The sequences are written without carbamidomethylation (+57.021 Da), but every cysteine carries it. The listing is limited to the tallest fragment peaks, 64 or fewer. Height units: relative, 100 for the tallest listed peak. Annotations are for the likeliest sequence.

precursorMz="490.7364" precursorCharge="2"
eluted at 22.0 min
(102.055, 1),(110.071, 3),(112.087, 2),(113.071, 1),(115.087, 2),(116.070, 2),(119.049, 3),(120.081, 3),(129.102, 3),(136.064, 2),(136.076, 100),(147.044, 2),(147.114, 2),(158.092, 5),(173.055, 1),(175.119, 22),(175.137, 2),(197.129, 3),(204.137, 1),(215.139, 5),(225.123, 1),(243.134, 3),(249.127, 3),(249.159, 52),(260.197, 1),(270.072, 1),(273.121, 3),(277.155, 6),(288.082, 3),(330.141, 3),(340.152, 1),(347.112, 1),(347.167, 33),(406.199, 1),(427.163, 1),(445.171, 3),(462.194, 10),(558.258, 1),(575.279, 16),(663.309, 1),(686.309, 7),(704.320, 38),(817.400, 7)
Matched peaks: immonium E 102.055, immonium R-NH3 112.087, immonium Y 136.076, y1-NH3+ 158.092, int(DG) 173.055, y1+ 175.119, int(IE-CO) 215.139, int(IE-H2O) 225.123, int(IE) 243.134, a2+ 249.159, y2-NH3+ 273.121, b2+ 277.155, int(DGD) 288.082, y3-NH3+ 330.141, y3+ 347.167, b3+ 406.199, y4-NH3+ 445.171, y4+ 462.194, y5+ 575.279, y6-H2O+ 686.309, y6+ 704.320, y7+ 817.400
Proposed sequence: YIELDGDR, 99%
Calculated mass: 979.4611 Da
Explained intensity: 89%
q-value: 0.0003
Order not shown by the fragments: G6-D7

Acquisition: Cleaved with trypsin. The instrument in this experiment was Orbitrap Exploris 240; ions were fragmented by HCD.